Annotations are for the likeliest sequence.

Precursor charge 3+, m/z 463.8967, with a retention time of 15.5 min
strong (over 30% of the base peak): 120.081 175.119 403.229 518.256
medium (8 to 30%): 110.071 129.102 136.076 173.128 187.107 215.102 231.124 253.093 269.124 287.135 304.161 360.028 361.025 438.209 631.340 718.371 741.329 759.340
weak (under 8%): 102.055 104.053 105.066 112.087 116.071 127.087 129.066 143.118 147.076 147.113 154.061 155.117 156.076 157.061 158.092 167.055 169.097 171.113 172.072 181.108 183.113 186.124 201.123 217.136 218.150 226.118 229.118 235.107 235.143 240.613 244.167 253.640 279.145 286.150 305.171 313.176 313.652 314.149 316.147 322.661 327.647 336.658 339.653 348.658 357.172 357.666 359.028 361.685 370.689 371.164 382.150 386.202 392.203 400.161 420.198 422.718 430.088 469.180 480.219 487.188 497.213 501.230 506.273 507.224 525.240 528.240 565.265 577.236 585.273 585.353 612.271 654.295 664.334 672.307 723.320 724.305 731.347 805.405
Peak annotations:
y(1) +R: 175.119
y(2) +E: 304.161
y(3) +V: 403.229
y(4) +D: 518.256
y(5) +I: 631.340
y(6) +S: 718.371
y(7) +S: 805.405
b(2) +GK: 186.124
b(4) +HD: 438.209
b(5) +F: 585.273
b(6) +S: 672.307
b(6)²⁺: 336.658
b(7) +S: 759.340
y(1)-NH3: 158.092
y(2)-H2O: 286.150
y(2)-NH3: 287.135
y(3)-NH3: 386.202
y(4)-NH3: 501.230
b(2)-NH3: 169.097
b(3)-H2O: 305.171
b(4)-H2O: 420.198
b(6)-H2O: 654.295
b(7)-H2O: 741.329
a(7): 731.347
internal-SI-CO: 173.128
internal-SI-H2O: 183.113
internal-DV-CO: 187.107
internal-SI: 201.123
internal-DV: 215.102
internal-ID: 229.118
internal-FS: 235.107
internal-HD: 253.093
internal-HDF: 400.161
Imm-E: 102.055
Imm-H: 110.071
Imm-R-NH3: 112.087
Imm-F: 120.081
Ranking:
1. GKHDFSSIDVER (confidence 99%)
Modifications: none
Elemental formula: C59H92N18O21
Theoretical neutral mass: 1388.6684 Da
Share of listed intensity explained: 68%
Bond coverage: 9 of 11
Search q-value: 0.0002
Measured neutral mass: 1388.668 Da
Residues the ladder does not order: G1-K2, H3-D4

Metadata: The proteins underwent trypsin digestion. Fragmentation | HCD.